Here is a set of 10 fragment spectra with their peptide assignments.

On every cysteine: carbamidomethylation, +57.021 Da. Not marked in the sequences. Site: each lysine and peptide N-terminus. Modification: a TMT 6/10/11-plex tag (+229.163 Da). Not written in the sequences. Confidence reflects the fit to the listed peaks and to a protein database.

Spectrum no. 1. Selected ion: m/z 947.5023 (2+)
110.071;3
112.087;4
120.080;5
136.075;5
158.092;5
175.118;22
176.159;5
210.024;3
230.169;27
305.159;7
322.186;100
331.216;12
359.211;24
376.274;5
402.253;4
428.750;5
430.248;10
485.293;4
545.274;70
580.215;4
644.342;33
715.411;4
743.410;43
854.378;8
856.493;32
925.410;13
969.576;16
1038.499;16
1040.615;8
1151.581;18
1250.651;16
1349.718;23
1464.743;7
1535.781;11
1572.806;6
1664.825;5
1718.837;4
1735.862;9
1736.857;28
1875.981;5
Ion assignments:
175.118,y1 +R
322.186,y2 +F
854.378,y7
925.410,y8 +A
1038.499,y9 +L
1151.581,y10 +I
1250.651,y11 +V
1349.718,y12 +V
1464.743,y13 +D
1535.781,y14 +A
359.211,b1 +E
430.248,b2 +A
545.274,b3 +D
644.342,b4 +V
743.410,b5 +V
856.493,b6 +I
969.576,b7 +L
1040.615,b8 +A
1572.806,b13
158.092,y1-17
305.159,y2-17
580.215,y4-17
331.216,a1
402.253,a2
715.411,a5
112.087,imm R-17
120.080,imm F
230.169,tag ion
Possible identities:
1. EADVVILAGTVCDFR, probability 99%

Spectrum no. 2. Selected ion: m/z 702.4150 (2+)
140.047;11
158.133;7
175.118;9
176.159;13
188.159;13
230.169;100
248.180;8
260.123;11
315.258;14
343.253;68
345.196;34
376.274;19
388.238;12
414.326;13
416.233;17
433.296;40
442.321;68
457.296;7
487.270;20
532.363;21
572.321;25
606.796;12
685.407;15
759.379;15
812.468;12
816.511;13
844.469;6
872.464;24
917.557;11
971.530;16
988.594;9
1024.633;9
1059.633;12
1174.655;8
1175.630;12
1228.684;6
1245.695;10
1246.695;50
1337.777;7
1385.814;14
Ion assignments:
376.274,y1 +K
433.296,y2 +G
532.363,y3 +V
816.511,y6 +NGL
917.557,y7 +T
988.594,y8 +A
1059.633,y9 +A
345.196,b1 +D
416.233,b2 +A
487.270,b3 +A
759.379,b6 +TNG
872.464,b7 +L
971.530,b8 +V
388.238,a2
844.469,a7
230.169,tag ion
Possible identities:
1. DAATNGLVGK, probability 99%

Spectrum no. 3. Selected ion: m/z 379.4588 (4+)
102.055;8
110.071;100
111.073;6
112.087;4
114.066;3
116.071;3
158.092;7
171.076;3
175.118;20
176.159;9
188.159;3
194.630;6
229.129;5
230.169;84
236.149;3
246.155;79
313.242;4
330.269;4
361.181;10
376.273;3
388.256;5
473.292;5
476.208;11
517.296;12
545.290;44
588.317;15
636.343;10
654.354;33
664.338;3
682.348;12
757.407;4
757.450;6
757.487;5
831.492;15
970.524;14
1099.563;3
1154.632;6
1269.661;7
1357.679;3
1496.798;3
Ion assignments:
175.118,y1 +R
246.155,y2 +A
361.181,y3 +D
476.208,y4 +D
970.524,y6 +HK
1099.563,y7 +E
545.290,b2 +WE
682.348,b3 +H
1154.632,b5 +KD
1269.661,b6 +D
158.092,y1-17
229.129,y2-17
664.338,b3-18
388.256,a1
517.296,a2
654.354,a3
473.292,internal-KD
588.317,internal-KDD
102.055,imm E
110.071,imm H
112.087,imm R-17
230.169,tag ion
111.073,imm H 13C
Possible identities:
1. WEHKDDAR, probability 99%

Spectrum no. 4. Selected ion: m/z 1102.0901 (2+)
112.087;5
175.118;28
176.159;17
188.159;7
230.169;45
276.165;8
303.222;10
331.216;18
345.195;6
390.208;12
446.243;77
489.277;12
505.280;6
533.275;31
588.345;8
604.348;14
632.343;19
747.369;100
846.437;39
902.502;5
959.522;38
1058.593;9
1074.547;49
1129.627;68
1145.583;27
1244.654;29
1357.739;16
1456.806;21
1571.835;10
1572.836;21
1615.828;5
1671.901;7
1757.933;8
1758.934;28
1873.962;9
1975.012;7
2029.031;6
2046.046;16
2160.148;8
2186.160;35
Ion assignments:
175.118,y1 +R
276.165,y2 +T
390.208,y3 +N
489.277,y4 +V
588.345,y5 +V
902.502,y8 +SNI
1058.593,y10 +VG
1129.627,y11 +A
1357.739,y13 +LD
1456.806,y14 +V
1571.835,y15 +D
1757.933,y17 +SV
331.216,b1 +T
446.243,b2 +D
533.275,b3 +S
632.343,b4 +V
747.369,b5 +D
846.437,b6 +V
959.522,b7 +L
1074.547,b8 +D
1145.583,b9 +A
1244.654,b10 +V
1615.828,b14
303.222,a1
505.280,a3
604.348,a4
112.087,imm R-17
230.169,tag ion
Possible identities:
1. TDSVDVLDAVGSNIVVNTR, probability 99%

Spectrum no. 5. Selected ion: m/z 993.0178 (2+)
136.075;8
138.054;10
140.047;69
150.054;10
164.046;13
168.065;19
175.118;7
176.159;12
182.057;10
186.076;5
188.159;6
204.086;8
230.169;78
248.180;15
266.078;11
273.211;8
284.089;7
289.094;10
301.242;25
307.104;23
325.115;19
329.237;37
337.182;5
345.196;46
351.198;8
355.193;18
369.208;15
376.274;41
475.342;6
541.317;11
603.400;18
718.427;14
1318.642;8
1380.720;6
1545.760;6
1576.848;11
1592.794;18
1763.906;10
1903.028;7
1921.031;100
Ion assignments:
376.274,y1 +K
718.427,y5
329.237,b1 +V
541.317,b3 +PD
1380.720,y11-64
1592.794,y13-64
1545.760,b13-64
301.242,a1
136.075,imm Y
230.169,tag ion
Possible identities:
1. VPDSTYEM[Oxidation]VGGLDK, probability 90%

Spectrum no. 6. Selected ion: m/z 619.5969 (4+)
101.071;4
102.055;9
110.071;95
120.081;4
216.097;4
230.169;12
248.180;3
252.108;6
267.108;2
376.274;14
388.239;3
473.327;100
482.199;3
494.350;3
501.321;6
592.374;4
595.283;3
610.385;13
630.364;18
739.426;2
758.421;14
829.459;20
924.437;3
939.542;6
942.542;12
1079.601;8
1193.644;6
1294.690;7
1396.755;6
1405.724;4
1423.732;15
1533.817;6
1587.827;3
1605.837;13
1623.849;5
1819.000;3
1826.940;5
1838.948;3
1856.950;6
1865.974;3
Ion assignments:
376.274,y1 +K
473.327,y2 +P
610.385,y3 +H
739.426,y4 +E
939.542,y6 +SL
1396.755,y10
1533.817,y11 +H
388.239,b2 +AS
501.321,b3 +L
630.364,b4 +E
758.421,b5 +Q
829.459,b6 +A
942.542,b7 +I
1079.601,b8 +H
1193.644,b9 +N
1294.690,b10 +T
1423.732,b11 +E
1623.849,b13 +IS
1865.974,b15 +LE
592.374,y3-18
1405.724,b11-18
1605.837,b13-18
216.097,internal-NT
252.108,internal-HN
267.108,internal-EH
482.199,internal-HNTE
101.071,imm Q
102.055,imm E
110.071,imm H
230.169,tag ion
Possible identities:
1. ASLEQAIHNTEISLEHPK, probability 99%

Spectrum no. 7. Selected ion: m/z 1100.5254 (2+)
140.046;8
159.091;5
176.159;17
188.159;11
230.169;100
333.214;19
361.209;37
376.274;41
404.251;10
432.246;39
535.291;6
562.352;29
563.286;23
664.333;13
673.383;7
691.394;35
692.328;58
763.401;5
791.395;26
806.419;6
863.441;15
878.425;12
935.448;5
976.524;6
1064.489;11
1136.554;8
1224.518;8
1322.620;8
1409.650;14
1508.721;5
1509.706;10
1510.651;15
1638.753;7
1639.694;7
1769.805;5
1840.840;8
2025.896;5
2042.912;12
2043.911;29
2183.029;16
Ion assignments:
376.274,y1 +K
562.352,y2 +W
691.394,y3 +E
806.419,y4 +D
863.441,y5 +G
976.524,y6 +L
1136.554,y7 +C
1322.620,y9 +GE
1409.650,y10 +S
1508.721,y11 +V
361.209,b1 +M
432.246,b2 +A
563.286,b3 +M
692.328,b4 +E
791.395,b5 +V
878.425,b6 +S
935.448,b7 +G
1064.489,b8 +E
1224.518,b9 +C
673.383,y3-18
333.214,a1
404.251,a2
535.291,a3
664.333,a4
763.401,a5
159.091,imm W
230.169,tag ion
Possible identities:
1. MAMEVSGECLGDEWK, probability 99%

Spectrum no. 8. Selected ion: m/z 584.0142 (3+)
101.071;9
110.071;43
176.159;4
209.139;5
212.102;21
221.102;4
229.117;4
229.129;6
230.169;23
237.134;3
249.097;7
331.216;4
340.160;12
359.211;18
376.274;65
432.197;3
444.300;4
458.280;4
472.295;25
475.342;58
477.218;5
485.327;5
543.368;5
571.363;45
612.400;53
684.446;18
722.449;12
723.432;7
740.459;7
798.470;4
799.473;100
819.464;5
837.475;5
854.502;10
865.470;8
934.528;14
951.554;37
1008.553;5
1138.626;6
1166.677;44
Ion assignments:
376.274,y1 +K
475.342,y2 +V
612.400,y3 +H
740.459,y4 +Q
854.502,y5 +N
951.554,y6 +P
359.211,b1 +E
472.295,b2 +L
571.363,b3 +V
684.446,b4 +I
799.473,b5 +D
1138.626,b8 +PNQ
722.449,y4-18
723.432,y4-17
837.475,y5-17
934.528,y6-17
331.216,a1
444.300,a2
543.368,a3
209.139,internal-HV-28
212.102,internal-PN
229.117,internal-ID
237.134,internal-HV
340.160,internal-PNQ
477.218,internal-PNQH
101.071,imm Q
110.071,imm H
230.169,tag ion
Possible identities:
1. ELVIDPNQHVK, probability 99%

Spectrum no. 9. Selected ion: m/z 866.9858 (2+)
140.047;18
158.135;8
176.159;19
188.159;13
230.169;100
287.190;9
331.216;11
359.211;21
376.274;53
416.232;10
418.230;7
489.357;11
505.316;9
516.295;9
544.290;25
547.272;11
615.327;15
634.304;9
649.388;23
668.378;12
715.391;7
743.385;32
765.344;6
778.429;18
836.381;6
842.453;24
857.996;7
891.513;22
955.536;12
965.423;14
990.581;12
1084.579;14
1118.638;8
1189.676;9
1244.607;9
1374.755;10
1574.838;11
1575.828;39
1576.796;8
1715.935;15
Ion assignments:
376.274,y1 +K
489.357,y2 +L
649.388,y3 +C
778.429,y4 +E
891.513,y5 +L
990.581,y6 +V
1118.638,y7 +Q
1189.676,y8 +A
1374.755,y10 +GQ
359.211,b1 +E
416.232,b2 +G
544.290,b3 +Q
615.327,b4 +A
743.385,b5 +Q
842.453,b6 +V
955.536,b7 +L
1084.579,b8 +E
1244.607,b9 +C
331.216,a1
516.295,a3
715.391,a5
230.169,tag ion
Possible identities:
1. EGQAQVLECLK, probability 99%

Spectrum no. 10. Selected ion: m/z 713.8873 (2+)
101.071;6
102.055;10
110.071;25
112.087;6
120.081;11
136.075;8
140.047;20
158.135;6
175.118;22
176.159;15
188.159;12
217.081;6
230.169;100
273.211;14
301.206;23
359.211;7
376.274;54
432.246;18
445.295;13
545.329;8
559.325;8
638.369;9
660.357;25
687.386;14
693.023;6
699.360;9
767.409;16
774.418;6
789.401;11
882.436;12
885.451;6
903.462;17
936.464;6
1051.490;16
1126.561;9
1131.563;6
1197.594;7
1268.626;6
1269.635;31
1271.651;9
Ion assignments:
376.274,y1 +K
638.369,y3 +FD
767.409,y4 +E
882.436,y5 +D
1126.561,y7 +MI
301.206,b1 +A
432.246,b2 +M
545.329,b3 +I
660.357,b4 +D
789.401,b5 +E
936.464,b6 +F
1051.490,b7 +D
273.211,a1
102.055,imm E
120.081,imm F
230.169,tag ion
Possible identities:
1. AMIDEFDK, probability 99%

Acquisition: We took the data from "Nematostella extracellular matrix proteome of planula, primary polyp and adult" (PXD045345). The sample was prepared from Nematostella vectensis. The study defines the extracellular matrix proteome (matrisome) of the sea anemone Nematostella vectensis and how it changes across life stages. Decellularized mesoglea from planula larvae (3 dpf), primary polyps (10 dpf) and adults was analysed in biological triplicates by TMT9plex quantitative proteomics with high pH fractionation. The proteins underwent trypsin digestion. What were the spectra measured on? Q Exactive.